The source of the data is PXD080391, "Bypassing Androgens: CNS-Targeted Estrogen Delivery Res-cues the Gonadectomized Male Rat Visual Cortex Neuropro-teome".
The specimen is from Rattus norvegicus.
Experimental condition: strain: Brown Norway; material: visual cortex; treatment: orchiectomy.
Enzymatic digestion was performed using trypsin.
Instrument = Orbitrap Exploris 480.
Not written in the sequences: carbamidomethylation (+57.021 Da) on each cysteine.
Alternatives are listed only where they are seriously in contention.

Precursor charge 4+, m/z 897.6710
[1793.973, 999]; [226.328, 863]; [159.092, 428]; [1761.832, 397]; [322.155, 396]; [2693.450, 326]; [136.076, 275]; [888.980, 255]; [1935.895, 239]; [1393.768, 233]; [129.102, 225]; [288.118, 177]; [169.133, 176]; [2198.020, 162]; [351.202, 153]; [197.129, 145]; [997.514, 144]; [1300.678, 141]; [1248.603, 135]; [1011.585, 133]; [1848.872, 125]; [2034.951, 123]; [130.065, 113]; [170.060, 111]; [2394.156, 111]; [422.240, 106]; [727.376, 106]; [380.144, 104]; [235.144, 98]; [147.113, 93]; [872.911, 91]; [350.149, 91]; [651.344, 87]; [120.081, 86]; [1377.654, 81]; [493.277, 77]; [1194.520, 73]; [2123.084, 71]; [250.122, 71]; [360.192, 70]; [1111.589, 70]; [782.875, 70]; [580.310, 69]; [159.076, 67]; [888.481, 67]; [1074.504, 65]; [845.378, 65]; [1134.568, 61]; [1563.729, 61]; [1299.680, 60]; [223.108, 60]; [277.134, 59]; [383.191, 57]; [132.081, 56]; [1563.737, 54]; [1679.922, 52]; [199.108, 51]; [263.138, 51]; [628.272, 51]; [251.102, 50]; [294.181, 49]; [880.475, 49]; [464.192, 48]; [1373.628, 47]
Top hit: WYNGTDNKNTPVYVSSPTWENHNGVFSAAGFK, high, 99%
PTMs: none | Elemental formula: C163H227N43O50 | Mass error: +0.2 ppm | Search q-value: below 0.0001 | Species: Rattus norvegicus
Annotated peaks: 120.081 (imm(F)); 129.102 (y1-H2O); 136.076 (imm(Y)); 147.113 (y1); 159.076 (int(GT)); 159.092 (imm(W)); 169.133 (int(PV-CO)); 197.129 (int(PV)); 199.108 (int(TP)); 235.144 (int(VY-CO)); 263.138 (int(VY)); 294.181 (y2); 322.155 (a2); 350.149 (b2); 351.202 (y3); 360.192 (int(PVY)); 422.240 (y4); 464.192 (b3); 493.277 (y5); 580.310 (y6); 628.272 (int(PTWEN)); 727.376 (y7); 872.911 (y16-NH3^2); 997.514 (y10); 1134.568 (y11); 1194.520 (b10); 1248.603 (y12); 1373.628 (b12-NH3); 1377.654 (y13); 1563.737 (y14); 1761.832 (y16); 1848.872 (y17); 1935.895 (y18); 2034.951 (y19); 2198.020 (y20); 2394.156 (y22)